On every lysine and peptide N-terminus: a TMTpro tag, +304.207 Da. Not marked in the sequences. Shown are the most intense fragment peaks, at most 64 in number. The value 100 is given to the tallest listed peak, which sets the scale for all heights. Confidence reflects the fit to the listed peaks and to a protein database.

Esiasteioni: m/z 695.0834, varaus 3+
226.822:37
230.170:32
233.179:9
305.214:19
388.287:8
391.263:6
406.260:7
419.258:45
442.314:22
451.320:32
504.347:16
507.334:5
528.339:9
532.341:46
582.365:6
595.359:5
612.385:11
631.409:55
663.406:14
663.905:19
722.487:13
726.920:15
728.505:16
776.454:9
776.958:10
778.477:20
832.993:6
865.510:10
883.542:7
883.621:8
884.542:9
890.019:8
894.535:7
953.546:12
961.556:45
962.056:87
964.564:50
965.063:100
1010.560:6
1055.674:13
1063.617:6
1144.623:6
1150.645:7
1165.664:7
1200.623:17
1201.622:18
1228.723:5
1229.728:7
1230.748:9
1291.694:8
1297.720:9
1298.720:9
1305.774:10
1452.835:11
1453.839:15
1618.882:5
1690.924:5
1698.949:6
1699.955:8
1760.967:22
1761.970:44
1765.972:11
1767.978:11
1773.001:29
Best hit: NLVFSYGDKK (99%)
Modified residues: only the fixed ones
Calculated mass: 2082.2295 Da
Mass error: -0.5 ppm
Cleavages seen: 8 of 9
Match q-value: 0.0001
Taxon: Bdellovibrio bacteriovorus
Measured neutral mass: 2082.228 Da
Residues the ladder does not order: G7-D8
Peak identities: b3 at 631.409 | b2 at 532.341 | b1 at 419.258 | y1 at 451.320 | y2++ at 442.314 | b4 at 778.477 | intact tag at 305.214 | b8 13C at 1201.622 | b8 at 1200.623 | a2 at 504.347 | y7 13C at 1453.839 | y7++ at 726.920 | y4 at 1055.674 | y7 at 1452.835 | y6 at 1305.774 | b5 at 865.510 | y8++ 13C at 776.958 | y8++ at 776.454 | y4++ at 528.339 | y2 at 883.621 | y9++ at 832.993 | b6-H2O at 1010.560 | a1 at 391.263

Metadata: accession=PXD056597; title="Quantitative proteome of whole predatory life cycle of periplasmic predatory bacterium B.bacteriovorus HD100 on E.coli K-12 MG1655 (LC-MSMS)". Sample source (organism): Bdellovibrio bacteriovorus HD100. Experimental condition: strain: HD100 and K-12 MG1655; material: cell pellet; genotype: wild type; medium: Ca/HEPES buffer. Proteolysis: trypsin. The mass spectrometer used for acquisition was Orbitrap Fusion Lumos.